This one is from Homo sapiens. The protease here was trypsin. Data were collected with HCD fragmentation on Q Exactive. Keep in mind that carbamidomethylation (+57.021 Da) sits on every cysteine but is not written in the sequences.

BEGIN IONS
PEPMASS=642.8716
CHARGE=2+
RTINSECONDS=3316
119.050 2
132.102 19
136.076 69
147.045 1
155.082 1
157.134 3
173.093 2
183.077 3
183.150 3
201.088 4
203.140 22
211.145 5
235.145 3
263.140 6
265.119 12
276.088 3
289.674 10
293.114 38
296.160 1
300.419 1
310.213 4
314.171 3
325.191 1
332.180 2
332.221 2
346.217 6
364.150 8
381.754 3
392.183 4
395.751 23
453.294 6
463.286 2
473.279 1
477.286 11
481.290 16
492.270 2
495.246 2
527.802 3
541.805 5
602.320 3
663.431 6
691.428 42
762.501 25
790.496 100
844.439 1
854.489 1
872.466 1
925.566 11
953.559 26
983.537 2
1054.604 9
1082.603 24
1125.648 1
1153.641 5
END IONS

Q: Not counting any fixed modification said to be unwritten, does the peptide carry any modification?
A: No, nothing to report.

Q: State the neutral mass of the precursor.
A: Computed: 1283.729 Da. Method: (m/z − 1.00728) × 2.

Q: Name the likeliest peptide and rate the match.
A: RPAGVPLVYEAL
Conf.: 0.99
Could also be: none

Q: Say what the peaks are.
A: y(1) = 132.102 | y(2) = 203.140 | y(3) = 332.180 | y(4) = 495.246 | b(5) = 481.290 | b(6)^2 = 289.674 | b(7) = 691.428 | b(7)^2 = 346.217 | b(8) = 790.496 | b(8)^2 = 395.751 | b(9) = 953.559 | b(9)^2 = 477.286 | b(10) = 1082.603 | b(10)^2 = 541.805 | b(11) = 1153.641 | y(3)-H2O = 314.171 | a(5) = 453.294 | a(7) = 663.431 | a(8) = 762.501 | a(9) = 925.566 | a(10) = 1054.604 | a(11) = 1125.648 | internal-EA-CO = 173.093 | internal-EA-H2O = 183.077 | internal-PL-CO = 183.150 | internal-EA = 201.088 | internal-PL = 211.145 | internal-VY-CO = 235.145 | internal-VY = 263.140 | internal-YE-CO = 265.119 | internal-YE = 293.114 | internal-VPL = 310.213 | internal-YEA = 364.150 | internal-VYE = 392.183 | internal-PLVY = 473.279 | internal-PLVYE = 602.320 | imm. Y = 136.076

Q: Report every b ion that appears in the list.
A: b5, b6, b7, b8, b9, b10 and b11.

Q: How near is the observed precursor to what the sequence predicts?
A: m/z (calc) = 642.8692; error = +3.8 ppm.

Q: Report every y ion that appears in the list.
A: y1, y2, y3 and y4.

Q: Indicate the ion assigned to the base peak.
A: Peak at m/z 790.496, assigned b(8): the first 8 residues (RPAGVPLV), charge 1+.